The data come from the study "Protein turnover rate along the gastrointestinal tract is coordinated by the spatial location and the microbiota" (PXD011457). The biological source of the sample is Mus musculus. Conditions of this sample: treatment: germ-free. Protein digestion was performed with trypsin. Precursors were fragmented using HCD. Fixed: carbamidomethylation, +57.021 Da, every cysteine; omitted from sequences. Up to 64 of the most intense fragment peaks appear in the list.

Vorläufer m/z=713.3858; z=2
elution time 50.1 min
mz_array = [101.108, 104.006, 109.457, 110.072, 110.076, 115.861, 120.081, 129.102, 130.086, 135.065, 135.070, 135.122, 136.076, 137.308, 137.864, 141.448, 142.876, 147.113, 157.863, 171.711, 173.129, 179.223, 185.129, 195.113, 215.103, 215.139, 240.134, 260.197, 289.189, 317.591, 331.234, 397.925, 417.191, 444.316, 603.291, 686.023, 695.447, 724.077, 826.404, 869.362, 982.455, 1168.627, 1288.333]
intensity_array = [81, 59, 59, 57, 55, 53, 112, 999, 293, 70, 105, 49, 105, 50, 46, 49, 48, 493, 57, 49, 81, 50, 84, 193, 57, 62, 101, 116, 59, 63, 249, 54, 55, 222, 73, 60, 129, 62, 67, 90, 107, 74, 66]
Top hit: KEDTTMYLLALK
Posterior probability: 99%
Formula: C64H108N14O20S; Monoisotopic mass: 1424.7585 Da; Protein: Microsomal triglyceride transfer protein large subunit (Mttp, O08601); Protein positions: 467-478; Species: Mus musculus
Explained peaks:
* 129.102 = y1-H2O
* 147.113 = y1
* 130.086 = y1-NH3
* 331.234 = y3
* 444.316 = y4
* 260.197 = y2
* 982.455 = b8
* 136.076 = Imm-Y
* 240.134 = b2-H2O
* 869.362 = b7
* 101.108 = a1
* 1168.627 = y10